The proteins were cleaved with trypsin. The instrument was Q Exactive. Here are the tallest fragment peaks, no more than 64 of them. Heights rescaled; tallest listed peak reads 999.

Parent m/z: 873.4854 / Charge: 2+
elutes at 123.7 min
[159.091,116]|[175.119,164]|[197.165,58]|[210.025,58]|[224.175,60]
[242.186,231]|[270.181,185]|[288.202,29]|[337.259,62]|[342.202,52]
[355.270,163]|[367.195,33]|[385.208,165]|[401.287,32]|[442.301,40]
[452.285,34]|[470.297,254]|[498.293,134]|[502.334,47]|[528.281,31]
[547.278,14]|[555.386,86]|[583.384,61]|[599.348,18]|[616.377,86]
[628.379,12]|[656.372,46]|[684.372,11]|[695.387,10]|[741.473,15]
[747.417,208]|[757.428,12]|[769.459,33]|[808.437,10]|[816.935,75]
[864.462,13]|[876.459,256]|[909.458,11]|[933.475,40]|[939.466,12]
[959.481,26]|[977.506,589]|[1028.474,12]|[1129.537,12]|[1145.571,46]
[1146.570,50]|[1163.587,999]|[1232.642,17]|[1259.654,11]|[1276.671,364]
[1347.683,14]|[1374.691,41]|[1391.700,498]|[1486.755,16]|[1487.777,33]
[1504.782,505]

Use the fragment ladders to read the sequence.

The precursor is at m/z 873.4854, its charge is 2+, and its neutral mass is 1744.956 Da.

y series, reading in from the C-terminus, initial value water plus a proton (19.018):
y1 175.119: +156.101 = R
y2 288.202: +113.083 = L/I
y3 401.287: +113.085 = L/I
y4 502.334: +101.047 = T
y5 616.377: +114.043 = N
y6 747.417: +131.040 = M
y7 876.459: +129.042 = E
y8 977.506: +101.047 = T
y9 1163.587: +186.081 = W
y10 1276.671: +113.084 = L/I
y11 1391.700: +115.029 = D
y12 1504.782: +113.082 = L/I
Step from the last y ion to MH+: 241.18 = maybe K + L/I; order not shown

The b-ion series, read from the N-terminus, with a start of 1.007 (one proton):
b2 242.186: +241.179 = maybe K + L/I; order not shown
b3 355.270: +113.084 = L/I
b4 470.297: +115.027 = D
b5 583.384: +113.087 = L/I
b6 769.459: +186.075 = W

Reading, N- to C-terminus: [gap 241.179]LDLWTEMNTLLR (unresolved stretches are given as masses). L = Leu or Ile.

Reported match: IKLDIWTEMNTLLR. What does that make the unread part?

241.179 = IK (calculated 241.179)
Calculated mass 1744.955 Da; observed 1744.956 Da.

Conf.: confident, 99%
Fragment ions:
175.12  y1 +R
288.20  y2 +L
401.29  y3 +L
502.33  y4 +T
616.38  y5 +N
747.42  y6 +M
876.46  y7 +E
977.51  y8 +T
1163.59  y9 +W
1276.67  y10 +I
1391.70  y11 +D
1504.78  y12 +L
816.94  y13++ +K
242.19  b2 +IK
355.27  b3 +L
470.30  b4 +D
583.38  b5 +I
769.46  b6 +W
599.35  y5-NH3
1145.57  y9-H2O
1146.57  y9-NH3
1259.65  y10-NH3
224.18  b2-H2O
337.26  b3-H2O
452.29  b4-H2O
442.30  a4
555.39  a5
342.20  internal-LDI
528.28  internal-LDIW
159.09  Imm-W